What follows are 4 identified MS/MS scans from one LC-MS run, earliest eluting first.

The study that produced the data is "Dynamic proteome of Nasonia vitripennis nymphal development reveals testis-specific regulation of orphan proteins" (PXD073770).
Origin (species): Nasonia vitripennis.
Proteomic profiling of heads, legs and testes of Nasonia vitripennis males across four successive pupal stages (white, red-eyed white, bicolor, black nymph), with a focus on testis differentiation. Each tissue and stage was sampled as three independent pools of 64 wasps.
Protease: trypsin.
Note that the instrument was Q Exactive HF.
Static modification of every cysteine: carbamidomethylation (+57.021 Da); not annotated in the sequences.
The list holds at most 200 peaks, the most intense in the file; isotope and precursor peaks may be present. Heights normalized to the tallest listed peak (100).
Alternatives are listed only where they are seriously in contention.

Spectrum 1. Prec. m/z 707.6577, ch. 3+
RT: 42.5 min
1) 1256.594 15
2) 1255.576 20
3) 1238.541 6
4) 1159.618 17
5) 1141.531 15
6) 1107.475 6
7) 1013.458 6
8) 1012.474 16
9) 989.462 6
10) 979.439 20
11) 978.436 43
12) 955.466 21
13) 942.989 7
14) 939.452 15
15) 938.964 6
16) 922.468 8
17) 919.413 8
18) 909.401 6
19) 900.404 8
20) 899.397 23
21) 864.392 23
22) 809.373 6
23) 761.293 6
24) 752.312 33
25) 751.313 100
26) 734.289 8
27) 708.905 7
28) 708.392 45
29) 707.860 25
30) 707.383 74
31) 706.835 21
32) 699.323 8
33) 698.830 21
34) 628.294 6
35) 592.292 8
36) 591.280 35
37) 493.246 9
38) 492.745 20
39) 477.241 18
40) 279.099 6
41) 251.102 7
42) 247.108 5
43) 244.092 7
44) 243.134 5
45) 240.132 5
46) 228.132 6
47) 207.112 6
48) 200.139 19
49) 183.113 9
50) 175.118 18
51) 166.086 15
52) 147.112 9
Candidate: YDQLHQNLENICNQSSR via the M+2 peak
Assignment confidence: 99%
Other contenders: none found
Modifications: only the fixed ones
Protein's organism: Nasonia vitripennis
Order not fixed by the main ion series: Y1-D2, Q3-N7, Q14-S16
Peaks accounted for: 175.118 [y1] | 477.241 [y4] | 591.280 [y5] | 751.313 [y6] | 864.392 [y7] | 978.436 [y8] | 1107.475 [y9] | 279.099 [b2] | 899.397 [b7] | 1012.474 [b8] | 1141.531 [b9] | 1255.576 [b10] | 628.294 [b10^2+] | 166.086 [y3-18^2+] | 734.289 [y6-17] | 1238.541 [b10-17] | 251.102 [a2] | 200.139 [internal NL-28] | 228.132 [internal NL] | 243.134 [internal LE] | 244.092 [internal DQ] | 493.246 [internal LHQN] | 752.312 [y6 13C] | 900.404 [b7 13C] | 979.439 [y8 13C]

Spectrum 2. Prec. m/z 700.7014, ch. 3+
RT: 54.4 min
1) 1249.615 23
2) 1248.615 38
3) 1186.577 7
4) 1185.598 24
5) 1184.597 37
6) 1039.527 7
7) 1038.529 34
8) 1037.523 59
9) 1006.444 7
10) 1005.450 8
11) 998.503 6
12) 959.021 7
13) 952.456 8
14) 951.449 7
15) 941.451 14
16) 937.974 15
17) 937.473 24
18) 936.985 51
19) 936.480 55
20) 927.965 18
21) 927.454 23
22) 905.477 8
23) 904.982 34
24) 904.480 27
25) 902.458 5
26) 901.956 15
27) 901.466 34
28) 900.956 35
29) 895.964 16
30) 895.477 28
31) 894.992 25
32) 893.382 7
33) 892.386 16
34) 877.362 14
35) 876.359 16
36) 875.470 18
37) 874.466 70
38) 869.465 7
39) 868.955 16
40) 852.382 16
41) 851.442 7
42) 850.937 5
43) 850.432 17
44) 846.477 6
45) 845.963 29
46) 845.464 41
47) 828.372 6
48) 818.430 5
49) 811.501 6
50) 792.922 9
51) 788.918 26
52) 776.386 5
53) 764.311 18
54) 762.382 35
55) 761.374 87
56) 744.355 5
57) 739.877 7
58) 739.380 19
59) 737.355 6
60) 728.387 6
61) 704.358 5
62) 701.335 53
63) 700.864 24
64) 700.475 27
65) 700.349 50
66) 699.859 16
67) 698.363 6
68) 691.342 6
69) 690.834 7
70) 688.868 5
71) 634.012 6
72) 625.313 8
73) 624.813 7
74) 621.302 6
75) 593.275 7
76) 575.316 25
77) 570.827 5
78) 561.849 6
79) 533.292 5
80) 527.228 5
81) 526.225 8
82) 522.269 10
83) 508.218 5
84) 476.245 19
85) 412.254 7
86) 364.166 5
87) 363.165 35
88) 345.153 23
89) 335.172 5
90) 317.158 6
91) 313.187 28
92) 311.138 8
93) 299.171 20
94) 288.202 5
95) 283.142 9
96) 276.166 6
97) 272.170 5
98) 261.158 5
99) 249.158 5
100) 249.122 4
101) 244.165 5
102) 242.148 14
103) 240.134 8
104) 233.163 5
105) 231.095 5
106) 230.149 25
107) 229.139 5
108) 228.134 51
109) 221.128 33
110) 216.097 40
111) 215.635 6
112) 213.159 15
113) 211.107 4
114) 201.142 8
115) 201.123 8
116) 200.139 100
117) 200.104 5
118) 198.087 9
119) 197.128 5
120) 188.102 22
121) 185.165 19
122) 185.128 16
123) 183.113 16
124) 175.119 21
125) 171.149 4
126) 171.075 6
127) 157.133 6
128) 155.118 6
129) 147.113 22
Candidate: NLATDEDSLHKM(ox)EVLVLR via the M+1 peak
Assignment confidence: 85%
Other contenders: none found
Modifications: oxidation on M12
Protein's organism: Nasonia vitripennis
Order not fixed by the main ion series: N1-L2, E6-L9, H10-V16
Peaks accounted for: 175.119 [y1] | 288.202 [y2] | 570.827 [y9^2+] | 792.922 [y13^2+] | 850.432 [y14^2+] | 900.956 [y15^2+] | 936.480 [y16^2+] | 228.134 [b2] | 299.171 [b3] | 811.501 [y7-64] | 868.955 [y15-64^2+] | 904.480 [y16-64^2+] | 211.107 [b2-17] | 200.139 [a2] | 201.142 [a2 13C] | 229.139 [b2 13C] | 850.937 [y14^2+ 13C] | 851.442 [y14^2+ 13C2] | 904.982 [y16-64^2+ 13C] | 905.477 [y16-64^2+ 13C2] | 936.985 [y16^2+ 13C]

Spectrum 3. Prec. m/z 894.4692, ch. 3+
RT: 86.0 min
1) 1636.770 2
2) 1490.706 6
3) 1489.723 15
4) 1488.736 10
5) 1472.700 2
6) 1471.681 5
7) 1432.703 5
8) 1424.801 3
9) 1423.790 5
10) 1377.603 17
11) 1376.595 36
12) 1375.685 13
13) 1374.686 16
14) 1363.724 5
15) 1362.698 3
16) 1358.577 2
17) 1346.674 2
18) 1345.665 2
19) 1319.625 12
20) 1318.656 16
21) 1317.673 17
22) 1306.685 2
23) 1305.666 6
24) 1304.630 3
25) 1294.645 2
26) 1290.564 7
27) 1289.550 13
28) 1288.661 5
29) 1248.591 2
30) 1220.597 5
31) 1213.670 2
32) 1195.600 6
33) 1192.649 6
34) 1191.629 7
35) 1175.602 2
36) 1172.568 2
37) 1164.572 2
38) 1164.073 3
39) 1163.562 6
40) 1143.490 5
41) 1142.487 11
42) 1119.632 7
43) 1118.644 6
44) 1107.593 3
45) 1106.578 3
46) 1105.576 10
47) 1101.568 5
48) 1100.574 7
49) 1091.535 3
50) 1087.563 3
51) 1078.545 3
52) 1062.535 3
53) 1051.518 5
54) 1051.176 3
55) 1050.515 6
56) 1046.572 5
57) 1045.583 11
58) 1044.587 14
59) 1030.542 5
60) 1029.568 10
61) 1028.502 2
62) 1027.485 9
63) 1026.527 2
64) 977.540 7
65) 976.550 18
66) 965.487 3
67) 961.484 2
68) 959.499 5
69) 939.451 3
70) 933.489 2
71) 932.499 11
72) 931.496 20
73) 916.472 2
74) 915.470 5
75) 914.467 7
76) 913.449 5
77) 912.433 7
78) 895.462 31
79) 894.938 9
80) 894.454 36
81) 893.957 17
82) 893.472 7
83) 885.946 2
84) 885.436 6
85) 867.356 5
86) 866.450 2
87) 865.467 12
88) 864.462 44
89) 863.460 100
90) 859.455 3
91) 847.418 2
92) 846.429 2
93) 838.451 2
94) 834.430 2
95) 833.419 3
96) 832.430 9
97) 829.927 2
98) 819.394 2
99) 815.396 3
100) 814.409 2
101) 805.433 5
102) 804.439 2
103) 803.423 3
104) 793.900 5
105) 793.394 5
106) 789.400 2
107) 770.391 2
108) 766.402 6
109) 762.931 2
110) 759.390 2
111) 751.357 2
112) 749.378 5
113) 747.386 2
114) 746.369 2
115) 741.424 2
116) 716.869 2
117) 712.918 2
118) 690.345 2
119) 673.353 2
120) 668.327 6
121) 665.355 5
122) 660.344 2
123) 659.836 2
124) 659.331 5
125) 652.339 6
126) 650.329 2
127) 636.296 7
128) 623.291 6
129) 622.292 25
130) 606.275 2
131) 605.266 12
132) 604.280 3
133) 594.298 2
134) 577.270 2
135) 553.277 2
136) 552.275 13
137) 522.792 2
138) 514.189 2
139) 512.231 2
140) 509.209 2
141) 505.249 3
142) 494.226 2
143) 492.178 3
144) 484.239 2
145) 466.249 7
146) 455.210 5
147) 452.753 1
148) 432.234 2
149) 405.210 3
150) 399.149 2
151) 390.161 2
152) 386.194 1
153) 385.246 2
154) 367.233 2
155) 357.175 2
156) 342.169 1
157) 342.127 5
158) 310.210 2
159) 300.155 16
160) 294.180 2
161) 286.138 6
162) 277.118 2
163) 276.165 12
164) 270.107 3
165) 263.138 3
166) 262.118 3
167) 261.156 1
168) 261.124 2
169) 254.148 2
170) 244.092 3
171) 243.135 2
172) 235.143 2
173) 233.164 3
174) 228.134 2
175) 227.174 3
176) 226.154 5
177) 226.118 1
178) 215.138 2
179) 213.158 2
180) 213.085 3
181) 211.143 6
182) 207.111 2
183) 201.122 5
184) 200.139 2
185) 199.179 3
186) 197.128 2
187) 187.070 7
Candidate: QDQHLPIVLFNGPDELPTIFETR via the M+2 peak
Assignment confidence: 98%
Other contenders: none found
Modifications: none
Order not fixed by the main ion series: Q1-D2, Q3-H4, P6-I7, T22-R23
Peaks accounted for: 276.165 [y2] | 405.210 [y3] | 552.275 [y4] | 665.355 [y5] | 766.402 [y6] | 863.460 [y7] | 432.234 [y7^2+] | 976.550 [y8] | 1105.576 [y9] | 1220.597 [y10] | 1317.673 [y11] | 659.331 [y11^2+] | 1374.686 [y12] | 1488.736 [y13] | 1029.568 [y18^2+] | 244.092 [b2] | 509.209 [b4] | 622.292 [b5] | 832.430 [b7] | 931.496 [b8] | 466.249 [b8^2+] | 1044.587 [b9] | 522.792 [b9^2+] | 1191.629 [b10] | 1305.666 [b11] | 1362.698 [b12] | 749.378 [y6-17] | 846.429 [y7-17] | 959.499 [y8-17] | 1087.563 [y9-18] | 650.329 [y11-18^2+] | 1471.681 [y13-17] | 492.178 [b4-17] | 604.280 [b5-18] | 605.266 [b5-17] | 814.409 [b7-18] | 815.396 [b7-17] | 914.467 [b8-17] | 1288.661 [b11-17] | 1345.665 [b12-17] | 673.353 [b12-17^2+] | 594.298 [a5] | 804.439 [a7] | 197.128 [internal TI-18] | 211.143 [internal LP] | 213.085 [internal PD] | 213.158 [internal IV] | 215.138 [internal TI] | 243.135 [internal EL] | 262.118 [internal FN] | 270.107 [internal GPD] | 277.118 [internal FE] | 310.210 [internal PIV] | 342.127 [internal PDE] | 399.149 [internal GPDE] | 455.210 [internal PDEL] | 553.277 [y4 13C] | 623.291 [b5 13C] | 659.836 [y11^2+ 13C] | 864.462 [y7 13C] | 865.467 [y7 13C2] | 915.470 [b8-17 13C] | 916.472 [b8-17 13C2] | 932.499 [b8 13C] | 1045.583 [b9 13C] | 1106.578 [y9 13C] | 1346.674 [b12-17 13C] | 1375.685 [y12 13C]

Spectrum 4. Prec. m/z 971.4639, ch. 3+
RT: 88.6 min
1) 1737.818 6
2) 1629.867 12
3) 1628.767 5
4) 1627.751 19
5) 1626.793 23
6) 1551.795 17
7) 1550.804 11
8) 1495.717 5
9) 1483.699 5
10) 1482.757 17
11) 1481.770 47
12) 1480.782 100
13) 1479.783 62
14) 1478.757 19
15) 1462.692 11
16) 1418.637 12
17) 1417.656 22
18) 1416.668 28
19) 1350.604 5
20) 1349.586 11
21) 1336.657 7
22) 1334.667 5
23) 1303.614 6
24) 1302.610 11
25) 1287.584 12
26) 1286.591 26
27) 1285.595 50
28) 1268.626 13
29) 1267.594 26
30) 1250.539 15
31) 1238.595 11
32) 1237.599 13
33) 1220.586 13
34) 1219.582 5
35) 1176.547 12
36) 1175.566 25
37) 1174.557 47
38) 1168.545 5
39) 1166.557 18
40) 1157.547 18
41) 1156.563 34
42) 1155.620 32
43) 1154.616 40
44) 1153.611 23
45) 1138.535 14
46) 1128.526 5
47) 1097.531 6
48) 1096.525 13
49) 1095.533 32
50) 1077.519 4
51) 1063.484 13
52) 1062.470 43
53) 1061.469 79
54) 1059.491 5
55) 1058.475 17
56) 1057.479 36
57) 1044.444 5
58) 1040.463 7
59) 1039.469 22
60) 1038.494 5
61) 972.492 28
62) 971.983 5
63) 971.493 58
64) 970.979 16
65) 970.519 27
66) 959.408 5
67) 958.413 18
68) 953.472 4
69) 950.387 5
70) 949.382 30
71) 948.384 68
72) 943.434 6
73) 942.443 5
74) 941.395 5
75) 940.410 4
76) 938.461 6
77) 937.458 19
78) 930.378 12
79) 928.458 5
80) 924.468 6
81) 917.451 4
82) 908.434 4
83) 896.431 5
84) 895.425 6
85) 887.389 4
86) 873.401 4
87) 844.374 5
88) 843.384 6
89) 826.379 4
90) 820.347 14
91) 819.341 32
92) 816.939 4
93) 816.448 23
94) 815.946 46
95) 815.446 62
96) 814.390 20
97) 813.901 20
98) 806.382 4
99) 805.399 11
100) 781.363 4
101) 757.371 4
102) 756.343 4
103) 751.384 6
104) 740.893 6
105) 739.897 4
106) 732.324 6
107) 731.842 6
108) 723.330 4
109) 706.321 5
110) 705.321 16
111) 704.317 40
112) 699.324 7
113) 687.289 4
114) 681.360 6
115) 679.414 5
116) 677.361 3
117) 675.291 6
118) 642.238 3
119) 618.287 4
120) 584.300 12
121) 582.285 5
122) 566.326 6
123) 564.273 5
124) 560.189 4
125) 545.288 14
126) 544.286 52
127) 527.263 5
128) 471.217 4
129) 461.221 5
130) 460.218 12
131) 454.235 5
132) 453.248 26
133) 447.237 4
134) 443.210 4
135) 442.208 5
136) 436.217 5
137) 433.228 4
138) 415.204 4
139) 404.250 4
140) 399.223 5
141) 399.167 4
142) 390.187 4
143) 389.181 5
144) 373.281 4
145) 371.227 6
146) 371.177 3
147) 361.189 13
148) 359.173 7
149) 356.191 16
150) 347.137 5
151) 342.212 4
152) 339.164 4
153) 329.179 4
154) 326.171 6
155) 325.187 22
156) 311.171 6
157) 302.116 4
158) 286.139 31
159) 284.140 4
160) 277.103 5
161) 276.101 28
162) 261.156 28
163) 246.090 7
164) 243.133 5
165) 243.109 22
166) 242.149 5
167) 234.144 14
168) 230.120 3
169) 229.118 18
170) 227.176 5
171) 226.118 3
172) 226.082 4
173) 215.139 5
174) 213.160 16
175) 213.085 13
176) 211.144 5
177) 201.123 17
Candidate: DLGLGQDGSDVVEPINQLIEDCPWNK via the M+1 peak
Assignment confidence: 99%
Other contenders: none found
Modifications: only the fixed ones
Protein's organism: Nasonia vitripennis
Order not fixed by the main ion series: D1-L2, G5-Q6, P14-I15, N25-K26
Peaks accounted for: 261.156 [y2] | 447.237 [y3] | 544.286 [y4] | 704.317 [y5] | 819.341 [y6] | 948.384 [y7] | 1061.469 [y8] | 1174.557 [y9] | 1302.610 [y10] | 1416.668 [y11] | 1626.793 [y13] | 813.901 [y13^2+] | 229.118 [b2] | 286.139 [b3] | 399.223 [b4] | 584.300 [b6] | 699.324 [b7] | 756.343 [b8] | 843.384 [b9] | 958.413 [b10] | 1057.479 [b11] | 1156.563 [b12] | 1285.595 [b13] | 1495.717 [b15] | 1737.818 [b17] | 527.263 [y4-17] | 687.289 [y5-17] | 930.378 [y7-18] | 1044.444 [y8-17] | 805.399 [y13-17^2+] | 1219.582 [y21-18^2+] | 940.410 [b10-18] | 941.395 [b10-17] | 1039.469 [b11-18] | 1138.535 [b12-18] | 1267.594 [b13-18] | 201.123 [a2] | 371.227 [a4] | 211.144 [internal PI] | 215.139 [internal IE-28] | 227.176 [internal LI] | 242.149 [internal QL] | 243.109 [internal NQ] | 243.133 [internal IE] | 284.140 [internal PW] | 325.187 [internal PIN] | 326.171 [internal VEP] | 356.191 [internal INQ] | 443.210 [internal DVVE] | 566.326 [internal PINQL] | 679.414 [internal PINQLI] | 230.120 [b2 13C] | 545.288 [y4 13C] | 705.321 [y5 13C] | 706.321 [y5 13C2] | 820.347 [y6 13C] | 949.382 [y7 13C] | 950.387 [y7 13C2] | 1058.475 [b11 13C] | 1062.470 [y8 13C] | 1175.566 [y9 13C] | 1286.591 [b13 13C] | 1287.584 [b13 13C2] | 1303.614 [y10 13C]